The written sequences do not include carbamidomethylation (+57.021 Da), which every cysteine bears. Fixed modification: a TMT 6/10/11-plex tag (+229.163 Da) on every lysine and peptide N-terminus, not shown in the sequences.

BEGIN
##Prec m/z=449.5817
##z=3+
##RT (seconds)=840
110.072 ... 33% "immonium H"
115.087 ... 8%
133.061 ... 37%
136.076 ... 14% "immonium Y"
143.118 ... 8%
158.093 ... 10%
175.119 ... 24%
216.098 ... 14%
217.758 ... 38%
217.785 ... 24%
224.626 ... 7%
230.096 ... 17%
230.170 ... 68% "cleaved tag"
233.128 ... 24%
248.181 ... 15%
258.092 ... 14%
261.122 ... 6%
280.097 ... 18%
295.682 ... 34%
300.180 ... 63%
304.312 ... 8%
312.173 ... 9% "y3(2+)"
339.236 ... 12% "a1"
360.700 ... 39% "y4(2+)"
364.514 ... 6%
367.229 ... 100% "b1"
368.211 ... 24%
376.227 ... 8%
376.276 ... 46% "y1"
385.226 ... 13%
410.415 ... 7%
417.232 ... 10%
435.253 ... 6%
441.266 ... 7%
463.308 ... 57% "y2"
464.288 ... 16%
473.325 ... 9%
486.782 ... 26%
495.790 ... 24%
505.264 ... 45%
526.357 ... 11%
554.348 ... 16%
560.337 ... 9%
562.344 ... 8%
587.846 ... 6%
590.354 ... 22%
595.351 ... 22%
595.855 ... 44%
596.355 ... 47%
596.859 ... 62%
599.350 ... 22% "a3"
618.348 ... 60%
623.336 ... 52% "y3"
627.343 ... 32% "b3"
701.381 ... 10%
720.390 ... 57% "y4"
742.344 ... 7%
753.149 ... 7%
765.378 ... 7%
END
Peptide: HPYPCSK (0.99)
Modifications: only the fixed ones
Theoretical neutral mass: 1345.7218 Da
Precursor mass error: +1.1 ppm
Matched intensity: 37%
Bonds covered: 5 of 6
Protein match: 3 beta-hydroxysteroid dehydrogenase type 7 (Hsd3b7, O35048)
Protein's organism: Rattus norvegicus
Neutral mass: 1345.723 Da
Order not fixed by the main ion series: P2-Y3

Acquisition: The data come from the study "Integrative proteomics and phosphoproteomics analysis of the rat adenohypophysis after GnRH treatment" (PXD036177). The sample material stems from Rattus norvegicus. Recorded for this sample: material: adenohypophysis; multiplexed conditions: negative control and GnRH (gonadorelin) treated. The proteins had been digested by trypsin. Precursors were fragmented using HCD; instrument: Q Exactive HF.